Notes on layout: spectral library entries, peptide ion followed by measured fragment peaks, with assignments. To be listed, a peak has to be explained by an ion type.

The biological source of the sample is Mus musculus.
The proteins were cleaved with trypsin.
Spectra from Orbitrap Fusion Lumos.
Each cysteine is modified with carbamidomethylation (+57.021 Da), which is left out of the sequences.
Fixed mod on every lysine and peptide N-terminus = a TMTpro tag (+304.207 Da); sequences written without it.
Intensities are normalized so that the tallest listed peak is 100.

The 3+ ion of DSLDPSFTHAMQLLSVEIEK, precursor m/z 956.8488
110.071, Intensität 31 <Imm-H>
120.081, Intensität 11 <Imm-F>
209.103, Intensität 6 <int(HA)>
211.119, Intensität 3 <int(TH-CO)>
239.114, Intensität 4 <int(TH)>
305.214, Intensität 7 <tag ion>
310.151, Intensität 5 <int(THA)>
331.143, Intensität 2 <int(AMQ)>
420.241, Intensität 12 <b1>
433.208, Intensität 3 <int(PSFT)>
451.320, Intensität 21 <y1>
468.203, Intensität 4 <int(HAMQ)>
507.273, Intensität 5 <b2>
570.267, Intensität 6 <int(PSFTH)>
580.362, Intensität 15 <y2>
592.363, Intensität 3 <a3>
620.357, Intensität 10 <b3>
641.304, Intensität 9 <int(PSFTHA)>
693.446, Intensität 11 <y3>
717.372, Intensität 3 <b4-H2O>
735.384, Intensität 100 <b4>
822.488, Intensität 13 <y4>
832.436, Intensität 3 <b5>
901.458, Intensität 12 <b6-H2O>
919.469, Intensität 12 <b6>
921.556, Intensität 6 <y5>
1008.588, Intensität 13 <y6>
1038.541, Intensität 5 <a7>
1048.526, Intensität 7 <b7-H2O>
1066.536, Intensität 12 <b7>
1121.672, Intensität 7 <y7>
1139.592, Intensität 2 <a8>
1149.573, Intensität 20 <b8-H2O>
1167.583, Intensität 30 <b8>
1234.755, Intensität 3 <y8>
1276.649, Intensität 9 <a9>
1286.633, Intensität 9 <b9-H2O>
1304.644, Intensität 21 <b9>
1347.685, Intensität 4 <a10>
1357.668, Intensität 2 <b10-H2O>
1375.681, Intensität 34 <b10>
1506.721, Intensität 10 <b11>
1606.785, Intensität 3 <a12>
1634.779, Intensität 17 <b12>
1747.862, Intensität 6 <b13>
1929.969, Intensität 3 <b15-H2O>
How sure: very high

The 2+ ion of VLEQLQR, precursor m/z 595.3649
112.087, Intensität 7 <Imm-R-NH3>
158.092, Intensität 23 <y1-NH3>
175.119, Intensität 100 <y1>
286.151, Intensität 24 <y2-NH3>
303.177, Intensität 15 <y2>
305.214, Intensität 27 <tag ion>
353.181, Intensität 21 <int(LEQ-H2O)>
371.192, Intensität 34 <int(LEQ)>
376.288, Intensität 26 <a1>
399.235, Intensität 13 <y3-NH3>
404.283, Intensität 51 <b1>
416.261, Intensität 13 <y3>
517.367, Intensität 44 <b2>
527.293, Intensität 11 <y4-NH3>
544.320, Intensität 49 <y4>
646.409, Intensität 50 <b3>
673.363, Intensität 10 <y5>
746.473, Intensität 11 <a4>
774.467, Intensität 39 <b4>
786.447, Intensität 13 <y6>
How sure: very high

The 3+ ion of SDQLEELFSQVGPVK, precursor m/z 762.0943
120.081, Intensität 19 <Imm-F>
155.081, Intensität 3 <int(GP)>
169.133, Intensität 4 <int(PV-CO)>
197.128, Intensität 3 <int(PV)>
207.113, Intensität 2 <int(FS-CO)>
215.139, Intensität 3 <int(LE-CO)>
216.098, Intensität 7 <int(SQ)>
235.107, Intensität 3 <int(FS)>
241.082, Intensität 4 <int(EE-H2O)>
243.134, Intensität 5 <int(LE)>
259.092, Intensität 11 <int(EE)>
305.214, Intensität 10 <tag ion>
372.176, Intensität 5 <int(LEE)>
392.246, Intensität 3 <b1>
451.320, Intensität 48 <y1>
507.273, Intensität 14 <b2>
550.388, Intensität 11 <y2>
607.336, Intensität 2 <a3>
635.332, Intensität 55 <b3>
647.441, Intensität 40 <y3>
704.463, Intensität 62 <y4>
720.425, Intensität 6 <a4>
731.390, Intensität 2 <b4-NH3>
748.416, Intensität 54 <b4>
803.531, Intensität 11 <y5>
849.464, Intensität 4 <a5>
877.458, Intensität 52 <b5>
978.506, Intensität 6 <a6>
988.489, Intensität 3 <b6-H2O>
1006.501, Intensität 100 <b6>
1018.621, Intensität 3 <y7>
1091.591, Intensität 3 <a7>
1119.585, Intensität 30 <b7>
1266.652, Intensität 4 <b8>
1335.674, Intensität 3 <b9-H2O>
How sure: very high

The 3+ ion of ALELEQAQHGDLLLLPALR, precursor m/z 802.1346
110.071, Intensität 42 <Imm-H>
158.092, Intensität 7 <y1-NH3>
169.097, Intensität 9 <int(PA)>
175.119, Intensität 32 <y1>
243.133, Intensität 11 <int(LE)>
271.176, Intensität 6 <y2-NH3>
282.181, Intensität 13 <int(LPA)>
305.214, Intensität 38 <tag ion>
310.114, Intensität 11 <int(HGD)>
348.256, Intensität 7 <a1>
376.251, Intensität 28 <b1>
439.266, Intensität 22 <y4-NH3>
456.292, Intensität 57 <y4>
489.335, Intensität 24 <b2>
569.377, Intensität 19 <y5>
618.378, Intensität 92 <b3>
682.461, Intensität 32 <y6>
731.462, Intensität 48 <b4>
795.545, Intensität 25 <y7>
860.504, Intensität 56 <b5>
908.628, Intensität 65 <y8>
988.563, Intensität 29 <b6>
1023.655, Intensität 26 <y9>
1059.601, Intensität 19 <b7>
1080.676, Intensität 100 <y10>
1187.660, Intensität 14 <b8>
1217.735, Intensität 56 <y11>
1328.773, Intensität 8 <y12-NH3>
1416.827, Intensität 18 <y13>
1479.739, Intensität 8 <b11-NH3>
1496.766, Intensität 35 <b11>
1609.851, Intensität 16 <b12>
How sure: very high

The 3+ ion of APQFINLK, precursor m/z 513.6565
120.081, Intensität 57 <Imm-F>
200.139, Intensität 7 <int(IN-CO)>
226.118, Intensität 11 <int(PQ)>
228.134, Intensität 5 <int(IN)>
305.214, Intensität 21 <tag ion>
348.257, Intensität 10 <a1>
376.251, Intensität 88 <b1>
451.320, Intensität 84 <y1>
473.304, Intensität 5 <b2>
564.404, Intensität 25 <y2>
573.368, Intensität 10 <a3>
601.362, Intensität 100 <b3>
661.420, Intensität 14 <y3-NH3>
678.447, Intensität 31 <y3>
720.436, Intensität 16 <a4>
748.431, Intensität 44 <b4>
774.504, Intensität 4 <y4-NH3>
791.531, Intensität 3 <y4>
How sure: very high